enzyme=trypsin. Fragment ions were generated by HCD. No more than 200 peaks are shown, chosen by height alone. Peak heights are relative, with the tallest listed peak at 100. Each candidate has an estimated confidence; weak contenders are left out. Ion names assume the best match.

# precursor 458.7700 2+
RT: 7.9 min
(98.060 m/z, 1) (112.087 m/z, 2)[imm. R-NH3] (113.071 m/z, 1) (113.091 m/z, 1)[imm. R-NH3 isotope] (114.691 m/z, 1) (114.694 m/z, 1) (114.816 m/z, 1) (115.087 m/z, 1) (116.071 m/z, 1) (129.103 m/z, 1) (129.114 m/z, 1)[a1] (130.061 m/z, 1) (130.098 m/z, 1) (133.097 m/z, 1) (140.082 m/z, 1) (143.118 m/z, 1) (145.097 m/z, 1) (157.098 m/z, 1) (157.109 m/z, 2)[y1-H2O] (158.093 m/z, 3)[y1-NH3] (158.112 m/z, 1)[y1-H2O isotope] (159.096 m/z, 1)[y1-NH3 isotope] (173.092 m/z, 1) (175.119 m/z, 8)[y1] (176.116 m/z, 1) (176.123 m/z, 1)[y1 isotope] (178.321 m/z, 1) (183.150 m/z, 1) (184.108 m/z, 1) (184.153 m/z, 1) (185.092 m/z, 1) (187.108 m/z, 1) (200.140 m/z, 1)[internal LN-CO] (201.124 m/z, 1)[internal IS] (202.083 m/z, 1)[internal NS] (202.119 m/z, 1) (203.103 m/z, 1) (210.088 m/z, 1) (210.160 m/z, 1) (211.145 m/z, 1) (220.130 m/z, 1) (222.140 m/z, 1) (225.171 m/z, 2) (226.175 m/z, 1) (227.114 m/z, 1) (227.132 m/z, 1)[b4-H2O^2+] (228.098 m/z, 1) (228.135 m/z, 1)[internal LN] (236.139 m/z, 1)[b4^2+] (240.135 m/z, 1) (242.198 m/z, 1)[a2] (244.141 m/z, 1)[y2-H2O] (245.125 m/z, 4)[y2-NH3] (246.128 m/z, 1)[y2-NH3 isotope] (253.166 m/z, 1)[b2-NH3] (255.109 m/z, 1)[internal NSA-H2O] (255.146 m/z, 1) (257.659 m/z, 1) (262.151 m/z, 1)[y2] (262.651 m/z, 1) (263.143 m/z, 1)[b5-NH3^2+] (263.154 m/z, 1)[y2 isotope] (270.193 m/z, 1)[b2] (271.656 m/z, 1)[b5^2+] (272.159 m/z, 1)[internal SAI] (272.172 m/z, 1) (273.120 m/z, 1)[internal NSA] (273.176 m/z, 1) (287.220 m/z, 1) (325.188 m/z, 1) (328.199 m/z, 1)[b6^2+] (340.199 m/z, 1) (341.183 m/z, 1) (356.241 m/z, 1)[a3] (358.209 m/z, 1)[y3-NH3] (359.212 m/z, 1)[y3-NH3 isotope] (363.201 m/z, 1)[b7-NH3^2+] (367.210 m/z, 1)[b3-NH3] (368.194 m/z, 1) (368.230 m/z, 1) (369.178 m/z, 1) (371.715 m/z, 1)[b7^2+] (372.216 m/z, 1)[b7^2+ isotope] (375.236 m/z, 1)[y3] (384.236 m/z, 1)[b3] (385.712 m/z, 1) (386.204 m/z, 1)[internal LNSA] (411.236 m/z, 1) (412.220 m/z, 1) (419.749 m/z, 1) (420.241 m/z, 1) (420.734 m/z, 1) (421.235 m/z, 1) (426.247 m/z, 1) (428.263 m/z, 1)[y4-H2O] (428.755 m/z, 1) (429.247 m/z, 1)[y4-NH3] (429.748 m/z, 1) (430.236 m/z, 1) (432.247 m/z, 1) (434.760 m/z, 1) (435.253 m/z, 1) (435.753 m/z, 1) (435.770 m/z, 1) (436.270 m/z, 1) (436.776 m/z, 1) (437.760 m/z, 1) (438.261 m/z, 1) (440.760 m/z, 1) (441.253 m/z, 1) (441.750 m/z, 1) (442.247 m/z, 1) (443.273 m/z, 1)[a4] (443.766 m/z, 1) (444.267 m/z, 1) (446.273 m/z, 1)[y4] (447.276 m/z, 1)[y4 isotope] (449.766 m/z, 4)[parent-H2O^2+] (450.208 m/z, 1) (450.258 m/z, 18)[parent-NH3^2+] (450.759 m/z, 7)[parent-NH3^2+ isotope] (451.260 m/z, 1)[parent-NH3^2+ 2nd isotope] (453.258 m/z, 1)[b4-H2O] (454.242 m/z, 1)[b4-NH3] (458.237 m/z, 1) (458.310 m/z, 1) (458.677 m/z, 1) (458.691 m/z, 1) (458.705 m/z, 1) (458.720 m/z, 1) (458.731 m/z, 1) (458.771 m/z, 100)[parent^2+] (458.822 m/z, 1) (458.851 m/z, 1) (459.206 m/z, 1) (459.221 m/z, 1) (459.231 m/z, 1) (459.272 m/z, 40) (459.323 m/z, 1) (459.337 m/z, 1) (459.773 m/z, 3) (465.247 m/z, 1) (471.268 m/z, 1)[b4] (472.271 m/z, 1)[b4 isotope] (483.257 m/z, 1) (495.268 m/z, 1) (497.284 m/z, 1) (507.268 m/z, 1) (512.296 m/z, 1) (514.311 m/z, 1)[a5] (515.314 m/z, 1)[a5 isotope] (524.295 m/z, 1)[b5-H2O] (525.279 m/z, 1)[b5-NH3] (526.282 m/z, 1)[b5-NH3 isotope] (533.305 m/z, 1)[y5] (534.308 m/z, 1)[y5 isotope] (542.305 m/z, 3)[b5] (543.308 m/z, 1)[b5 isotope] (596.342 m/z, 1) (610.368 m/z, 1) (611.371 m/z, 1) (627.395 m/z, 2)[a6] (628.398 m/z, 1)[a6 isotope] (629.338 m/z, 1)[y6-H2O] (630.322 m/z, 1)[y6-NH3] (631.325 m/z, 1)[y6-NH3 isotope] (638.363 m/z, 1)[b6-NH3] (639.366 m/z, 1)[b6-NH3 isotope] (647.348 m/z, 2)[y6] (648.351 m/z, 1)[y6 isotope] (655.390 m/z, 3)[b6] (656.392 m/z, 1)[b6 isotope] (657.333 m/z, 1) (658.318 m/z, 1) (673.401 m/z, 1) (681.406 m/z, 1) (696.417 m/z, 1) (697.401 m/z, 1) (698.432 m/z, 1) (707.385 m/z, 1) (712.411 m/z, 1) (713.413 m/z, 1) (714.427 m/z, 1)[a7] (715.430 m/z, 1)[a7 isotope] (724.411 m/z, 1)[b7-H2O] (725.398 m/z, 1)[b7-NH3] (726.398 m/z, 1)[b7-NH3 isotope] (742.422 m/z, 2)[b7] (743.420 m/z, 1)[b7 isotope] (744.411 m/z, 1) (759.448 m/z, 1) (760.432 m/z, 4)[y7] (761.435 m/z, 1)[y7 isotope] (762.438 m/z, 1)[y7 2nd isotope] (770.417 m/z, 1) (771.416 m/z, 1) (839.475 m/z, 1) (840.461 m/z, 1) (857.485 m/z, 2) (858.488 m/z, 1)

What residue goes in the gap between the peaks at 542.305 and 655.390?
Between the peaks lies a gap of 113.085, matching leucine or isoleucine (L/I), for which the residue mass is 113.084.

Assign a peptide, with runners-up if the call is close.
RLNSAISR [near certain]

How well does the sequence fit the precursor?
Taking 458.7698 as the calculated m/z, the error equals +0.5 ppm.